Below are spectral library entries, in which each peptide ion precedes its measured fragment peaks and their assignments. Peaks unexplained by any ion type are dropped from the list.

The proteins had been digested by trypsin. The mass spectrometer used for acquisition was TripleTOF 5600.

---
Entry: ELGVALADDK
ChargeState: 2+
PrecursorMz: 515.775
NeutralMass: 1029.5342
peak_mz: [129.102,147.115,157.098,215.140,225.127,228.135,245.113,262.141,300.155,359.152,377.168,381.213,448.205,452.250,561.285,632.322,731.398,788.411]
relInt: [23.2,17.5,10.4,34.9,42.1,16.3,8.1,38.4,10.4,8.1,19.7,24.0,32.9,15.1,24.7,100.0,7.0,53.2]
assignment: ["y1-H2O","y1","int GV","a2","b2-H2O","int GVA","y2-NH3","y2","b3","y3-H2O","y3","b4-H2O","y4","b5-H2O","y5","y6","y7","y8"]
How sure: 99%